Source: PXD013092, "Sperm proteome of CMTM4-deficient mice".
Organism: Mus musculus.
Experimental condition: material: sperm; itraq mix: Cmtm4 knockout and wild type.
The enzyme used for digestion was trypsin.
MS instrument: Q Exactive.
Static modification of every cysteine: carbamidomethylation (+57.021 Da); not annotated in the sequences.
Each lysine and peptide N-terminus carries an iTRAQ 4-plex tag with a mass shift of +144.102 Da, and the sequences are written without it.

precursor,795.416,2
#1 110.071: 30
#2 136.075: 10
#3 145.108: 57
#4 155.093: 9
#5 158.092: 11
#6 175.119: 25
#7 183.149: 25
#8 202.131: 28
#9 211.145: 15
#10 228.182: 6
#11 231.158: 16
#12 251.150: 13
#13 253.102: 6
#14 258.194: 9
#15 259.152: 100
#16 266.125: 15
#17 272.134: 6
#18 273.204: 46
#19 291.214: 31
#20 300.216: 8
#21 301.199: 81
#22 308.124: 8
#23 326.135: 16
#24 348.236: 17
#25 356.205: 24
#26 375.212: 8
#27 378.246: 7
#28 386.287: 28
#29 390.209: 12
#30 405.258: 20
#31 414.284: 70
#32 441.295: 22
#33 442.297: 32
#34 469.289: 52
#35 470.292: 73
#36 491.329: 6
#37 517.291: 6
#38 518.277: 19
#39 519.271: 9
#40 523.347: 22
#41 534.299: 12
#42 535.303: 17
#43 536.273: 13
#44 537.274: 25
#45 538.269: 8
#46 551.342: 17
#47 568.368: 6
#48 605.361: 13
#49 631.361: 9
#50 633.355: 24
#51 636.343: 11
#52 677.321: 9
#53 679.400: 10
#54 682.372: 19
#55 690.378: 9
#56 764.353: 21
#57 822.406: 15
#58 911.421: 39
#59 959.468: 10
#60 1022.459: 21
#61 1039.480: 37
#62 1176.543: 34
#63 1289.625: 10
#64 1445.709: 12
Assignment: GVLHQFSGTETNR
Certainty: 90%
Lower-ranked matches: none
Molecular formula: C65[13C]3H108N21[15N]O22 | Calculated monoisotopic mass: 1588.8080 Da | Matched intensity: 44% | Cleavages seen: 9 of 12 | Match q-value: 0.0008 | Species: Mus musculus | Precursor neutral mass: 1588.817 Da | Order taken from the database: G8-E10, T11-N12
Assigned peaks: 110.07 -> Imm-H, 145.11 -> cleaved tag, 158.09 -> y1-NH3+, 175.12 -> y1+, 202.13 -> b1+, 272.13 -> y2-NH3+, 273.20 -> a2+, 301.20 -> b2+, 386.29 -> a3+, 390.21 -> y3+, 414.28 -> b3+, 523.35 -> a4+, 551.34 -> b4+, 677.32 -> y6+, 679.40 -> b5+, 764.35 -> y7+, 911.42 -> y8+, 1022.46 -> y9-NH3+, 1039.48 -> y9+, 1176.54 -> y10+, 1289.63 -> y11+